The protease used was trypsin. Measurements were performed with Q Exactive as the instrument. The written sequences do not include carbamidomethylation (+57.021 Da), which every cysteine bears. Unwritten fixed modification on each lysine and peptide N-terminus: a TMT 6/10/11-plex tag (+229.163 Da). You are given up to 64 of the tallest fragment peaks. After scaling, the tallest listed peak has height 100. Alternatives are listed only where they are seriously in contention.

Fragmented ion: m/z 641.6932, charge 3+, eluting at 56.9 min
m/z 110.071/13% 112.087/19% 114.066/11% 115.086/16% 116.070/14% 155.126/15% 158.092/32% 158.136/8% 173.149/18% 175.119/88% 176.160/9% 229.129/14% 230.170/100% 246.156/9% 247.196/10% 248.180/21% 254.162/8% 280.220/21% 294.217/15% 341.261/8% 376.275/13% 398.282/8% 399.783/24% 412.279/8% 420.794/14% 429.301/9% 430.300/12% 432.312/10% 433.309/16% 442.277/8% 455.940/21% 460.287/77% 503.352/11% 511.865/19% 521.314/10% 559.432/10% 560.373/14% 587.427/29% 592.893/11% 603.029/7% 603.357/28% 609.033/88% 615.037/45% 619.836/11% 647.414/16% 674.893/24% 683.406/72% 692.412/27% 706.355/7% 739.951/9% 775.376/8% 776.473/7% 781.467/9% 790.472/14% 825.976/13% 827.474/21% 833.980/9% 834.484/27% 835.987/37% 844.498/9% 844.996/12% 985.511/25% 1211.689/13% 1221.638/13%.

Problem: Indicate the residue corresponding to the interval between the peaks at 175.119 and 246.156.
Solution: Subtraction gives 71.037, which matches the residue mass of alanine (A) (71.037).

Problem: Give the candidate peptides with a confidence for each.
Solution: KPRPLS(ph)MDLTAR
Probability: 99%

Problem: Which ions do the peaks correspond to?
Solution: Imm-R-NH3 at 112.087, y1-NH3 at 158.092, y1 at 175.119, y2-NH3 at 229.129, cleaved tag at 230.170, y2 at 246.156, int(PR) at 254.162, b1++ at 294.217, b3-NH3++ at 412.279, b3++ at 420.794, y4-H2O at 442.277, y4 at 460.287, a1 at 559.432, b6-H3PO4++ at 560.373, b1 at 587.427, parent-H3PO4+++ at 609.033, y11-H3PO4++ at 619.836, b8-H3PO4++ at 683.406, y6 at 706.355, b9-H3PO4++ at 739.951, y7-H3PO4 at 775.376, b10-H3PO4++ at 790.472, y9-H3PO4 at 985.511

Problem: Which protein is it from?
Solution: Uncharacterized protein KIAA1671 (KIAA1671, Q9BY89), residues 279 to 290.

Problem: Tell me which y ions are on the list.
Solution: y1, y2, y4 and y6.

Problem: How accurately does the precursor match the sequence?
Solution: Theoretical m/z 641.6932; mass error 0.0 ppm.

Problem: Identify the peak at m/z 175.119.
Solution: m/z 175.119, ion y1, the last residue (R), charge 1+.